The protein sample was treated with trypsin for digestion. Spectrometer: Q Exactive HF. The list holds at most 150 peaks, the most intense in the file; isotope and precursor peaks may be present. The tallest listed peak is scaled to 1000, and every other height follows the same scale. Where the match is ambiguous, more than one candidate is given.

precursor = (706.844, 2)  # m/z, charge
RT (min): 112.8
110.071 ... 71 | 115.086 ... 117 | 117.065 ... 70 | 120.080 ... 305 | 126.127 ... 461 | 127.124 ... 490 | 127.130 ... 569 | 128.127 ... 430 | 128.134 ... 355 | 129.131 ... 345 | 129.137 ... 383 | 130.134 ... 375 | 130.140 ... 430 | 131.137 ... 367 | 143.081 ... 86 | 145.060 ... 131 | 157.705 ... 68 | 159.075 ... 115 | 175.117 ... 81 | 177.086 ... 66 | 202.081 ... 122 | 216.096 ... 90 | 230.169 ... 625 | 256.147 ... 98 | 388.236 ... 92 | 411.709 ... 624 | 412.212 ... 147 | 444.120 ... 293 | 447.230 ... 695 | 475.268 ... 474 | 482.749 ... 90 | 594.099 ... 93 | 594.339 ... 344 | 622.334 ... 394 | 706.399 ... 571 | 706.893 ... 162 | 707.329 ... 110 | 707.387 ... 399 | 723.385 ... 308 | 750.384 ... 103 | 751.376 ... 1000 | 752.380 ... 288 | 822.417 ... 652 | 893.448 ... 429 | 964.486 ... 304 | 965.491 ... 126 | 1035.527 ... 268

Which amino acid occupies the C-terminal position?
Alanine, written A.

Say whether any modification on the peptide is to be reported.
Yes, namely a TMT 6/10/11-plex tag on the N-terminus.

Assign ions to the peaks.
177.086,y2+
388.236,b2+
475.268,b3+
622.334,b4+
751.376,b5+
822.417,b6+
893.448,b7+
964.486,b8+
1035.527,b9+
159.075,y2-H2O+
216.096,y3-H2O+
594.339,a4+
723.385,a5+
115.086,int AA-CO
117.065,int SG-CO
143.081,int AA
145.060,int SG
202.081,int SGG
120.080,imm F
230.169,cleaved tag
126.127,reporter
127.124,reporter
127.130,reporter
128.127,reporter
128.134,reporter
129.131,reporter
129.137,reporter
130.134,reporter
130.140,reporter
131.137,reporter
752.380,b5+ iso1
965.491,b8+ iso1

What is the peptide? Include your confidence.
{"[TMT6plex]-GTSFEAAAASGGSA": "99%"}

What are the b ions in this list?
b2, b3, b4, b5, b6, b7, b8 and b9.